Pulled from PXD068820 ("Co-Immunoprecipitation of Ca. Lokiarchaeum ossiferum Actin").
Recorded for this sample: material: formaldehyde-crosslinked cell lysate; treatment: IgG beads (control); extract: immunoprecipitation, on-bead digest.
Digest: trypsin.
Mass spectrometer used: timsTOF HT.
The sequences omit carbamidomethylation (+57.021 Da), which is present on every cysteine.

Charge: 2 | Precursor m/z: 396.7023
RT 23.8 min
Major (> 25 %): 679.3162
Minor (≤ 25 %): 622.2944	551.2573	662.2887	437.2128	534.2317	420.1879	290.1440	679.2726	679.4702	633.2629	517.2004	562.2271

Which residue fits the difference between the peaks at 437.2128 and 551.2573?
The gap comes to 114.0445. The residue that fits is asparagine (N), residue mass 114.0429.

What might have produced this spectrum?
IGANFDR
Confidence: 99%

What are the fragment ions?
y2+ at 290.1440 | y3+ at 437.2128 | y4+ at 551.2573 | y5+ at 622.2944 | y6+ at 679.3162 | y3-NH3+ at 420.1879 | y4-NH3+ at 534.2317 | y6-NH3+ at 662.2887

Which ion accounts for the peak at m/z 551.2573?
m/z 551.2573 = y4+; the last 4 residues (NFDR), charge 1+.

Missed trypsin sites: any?
Missed sites: 0.

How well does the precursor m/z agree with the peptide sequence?
Calc. m/z 396.7036, error -3.2 ppm.